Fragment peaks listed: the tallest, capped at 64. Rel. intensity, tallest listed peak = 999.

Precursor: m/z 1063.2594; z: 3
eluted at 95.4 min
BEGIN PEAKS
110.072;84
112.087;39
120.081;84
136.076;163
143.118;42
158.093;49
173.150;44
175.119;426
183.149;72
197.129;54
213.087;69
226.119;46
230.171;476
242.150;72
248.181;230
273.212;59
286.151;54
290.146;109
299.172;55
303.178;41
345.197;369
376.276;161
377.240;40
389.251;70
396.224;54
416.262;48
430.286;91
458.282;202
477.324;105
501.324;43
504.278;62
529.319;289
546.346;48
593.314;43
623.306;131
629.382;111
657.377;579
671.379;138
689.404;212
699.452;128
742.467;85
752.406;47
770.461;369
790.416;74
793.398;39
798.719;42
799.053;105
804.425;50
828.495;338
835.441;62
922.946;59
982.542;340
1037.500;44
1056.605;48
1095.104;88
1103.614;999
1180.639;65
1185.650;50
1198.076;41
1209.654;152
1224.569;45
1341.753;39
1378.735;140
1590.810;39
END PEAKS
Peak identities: 175.119: y1 +R, 303.178: y2 +Q, 416.262: y3 +L, 699.452: y6 +GLI, 828.495: y7 +E, 1056.605: y9 +LD, 1185.650: y10 +E, 1341.753: y11 +R, 671.379: y11^2, 1103.614: y19^2, 1209.654: y21^2 +PD, 345.197: b1 +[+229.1629]-D, 458.282: b2 +L, 529.319: b3 +A, 657.377: b4 +Q, 770.461: b5 +L, 982.542: b7 +PD, 1180.639: b19^2, 158.093: y1-17, 286.151: y2-17, 1095.104: y19-17^2, 430.286: a2, 501.324: a3, 629.382: a4, 742.467: a5, 213.087: internal-PD, 242.150: internal-QL, 299.172: internal-LGQ, 396.224: internal-PLGQ, 112.087: R-17 immonium, 230.171: intact tag
Call: [+229.1629]-DLAQLPDPLGQIQIDRELDEGLILQR, confident
Molecular formula: C137[13C]4H236N37[15N]O45
Calculated mass: 3186.7451 Da
Error: +3.5 ppm
Intensity explained: 69%
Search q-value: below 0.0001
Protein match: Gamma-glutamyl phosphate reductase (proA, Q31KX4)
Protein positions: 88-113
Organism: Synechococcus elongatus
Precursor neutral mass: 3186.756 Da
Stretches of unproven order: P6-D7, P8-D15, L18-D19, G21-I23

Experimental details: Species of origin: Synechococcus elongatus PCC 7942 = FACHB-805. Experimental condition: strain: PCC 7942; method: TMT labelling, nanoLC-MS/MS Q Exactive HF-X, HCD DDA; mixed conditions: uninduced, 2 h induced, 4 h induced degron system (3 replicates each). Proteins were subjected to digestion with trypsin.